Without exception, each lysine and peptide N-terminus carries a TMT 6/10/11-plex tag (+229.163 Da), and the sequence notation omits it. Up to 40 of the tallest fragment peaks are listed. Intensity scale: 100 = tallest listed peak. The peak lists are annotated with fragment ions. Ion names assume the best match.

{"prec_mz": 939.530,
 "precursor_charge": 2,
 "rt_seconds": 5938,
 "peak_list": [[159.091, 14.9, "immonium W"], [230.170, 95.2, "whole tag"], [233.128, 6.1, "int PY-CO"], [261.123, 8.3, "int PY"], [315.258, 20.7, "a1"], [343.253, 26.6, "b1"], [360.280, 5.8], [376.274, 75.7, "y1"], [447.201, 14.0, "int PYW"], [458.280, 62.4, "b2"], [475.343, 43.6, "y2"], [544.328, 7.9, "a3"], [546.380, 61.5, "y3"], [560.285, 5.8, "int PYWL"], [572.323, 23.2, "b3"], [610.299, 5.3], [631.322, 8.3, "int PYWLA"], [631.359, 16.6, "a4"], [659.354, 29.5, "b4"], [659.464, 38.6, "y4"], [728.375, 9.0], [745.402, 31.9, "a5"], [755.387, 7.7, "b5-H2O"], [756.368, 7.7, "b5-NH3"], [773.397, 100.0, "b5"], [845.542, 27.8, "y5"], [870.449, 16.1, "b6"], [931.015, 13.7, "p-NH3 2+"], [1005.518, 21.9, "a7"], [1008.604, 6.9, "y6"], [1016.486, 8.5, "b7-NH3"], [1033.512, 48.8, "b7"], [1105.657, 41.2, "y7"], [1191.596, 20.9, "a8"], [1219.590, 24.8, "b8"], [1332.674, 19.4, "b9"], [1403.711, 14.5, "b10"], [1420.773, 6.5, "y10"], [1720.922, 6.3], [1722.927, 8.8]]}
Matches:
1. LDNSNPYWLAVK 99%
PTMs: only the fixed ones; Formula: C82[13C]8H138N18[15N]2O23; Calculated mass: 1877.0453 Da; Explained intensity: 97%; Backbone bonds with an ion: 11 of 11; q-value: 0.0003; Taxon: Drosophila melanogaster; Order not shown by the fragments: none

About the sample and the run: Organism of origin: Drosophila melanogaster. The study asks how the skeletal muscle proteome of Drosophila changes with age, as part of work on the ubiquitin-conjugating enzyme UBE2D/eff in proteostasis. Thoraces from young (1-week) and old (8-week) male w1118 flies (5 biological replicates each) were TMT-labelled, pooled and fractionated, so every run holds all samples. Sample conditions: run type: fraction series; strain: w1118; material: thorax (skeletal muscle), male; mixed conditions: age 1 week and 8 weeks; fraction: 4. Digestion: trypsin. Mass spectrometer: Orbitrap Fusion. Fragmentation method: HCD.